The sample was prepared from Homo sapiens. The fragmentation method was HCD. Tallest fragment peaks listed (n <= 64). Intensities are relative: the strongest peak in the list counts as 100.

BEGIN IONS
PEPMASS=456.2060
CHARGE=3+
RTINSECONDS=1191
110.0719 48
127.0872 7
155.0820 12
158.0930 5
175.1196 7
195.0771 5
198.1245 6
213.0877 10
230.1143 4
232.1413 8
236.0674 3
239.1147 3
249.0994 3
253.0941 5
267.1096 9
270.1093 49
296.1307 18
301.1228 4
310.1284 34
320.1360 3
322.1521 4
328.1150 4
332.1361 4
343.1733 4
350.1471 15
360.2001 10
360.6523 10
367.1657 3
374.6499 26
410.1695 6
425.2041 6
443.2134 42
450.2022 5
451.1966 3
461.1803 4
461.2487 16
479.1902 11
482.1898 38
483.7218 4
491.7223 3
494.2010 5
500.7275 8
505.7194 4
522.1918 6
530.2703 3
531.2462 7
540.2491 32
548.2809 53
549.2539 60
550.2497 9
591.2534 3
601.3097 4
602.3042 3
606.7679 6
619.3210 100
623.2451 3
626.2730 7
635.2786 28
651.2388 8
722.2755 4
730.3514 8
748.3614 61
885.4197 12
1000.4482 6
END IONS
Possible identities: {"PGDPDHEASTQGR": "confident, 99%"}
Mods: none | Explained intensity: 87% | Cleavages seen: 12 of 12 | Protein: Opioid growth factor receptor (OGFR, Q9NZT2) | Measured neutral mass: 1365.596 Da
What each peak is: 175.1196 y1, 232.1413 y2, 360.2001 y3, 461.2487 y4, 548.2809 y5, 619.3210 y6, 748.3614 y7, 885.4197 y8, 443.2134 y8^2+, 1000.4482 y9, 500.7275 y9^2+, 549.2539 y10^2+, 606.7679 y11^2+, 635.2786 y12^2+, 155.0820 b2, 270.1093 b3, 367.1657 b4, 482.1898 b5, 310.1284 b6^2+, 374.6499 b7^2+, 410.1695 b8^2+, 158.0930 y1-NH3, 343.1733 y3-NH3, 530.2703 y5-H2O, 601.3097 y6-H2O, 730.3514 y7-H2O, 491.7223 y9-H2O^2+, 540.2491 y10-H2O^2+, 626.2730 y12-H2O^2+, 301.1228 b6-H2O^2+, 127.0872 a2, 450.2022 parent-H2O^3+, 213.0877 int DP, 230.1143 int TQ, 239.1147 int HE-CO, 249.0994 int HE-H2O, 253.0941 int DH, 267.1096 int HE, 328.1150 int DPD, 350.1471 int PDH, 479.1902 int PDHE, 110.0719 imm H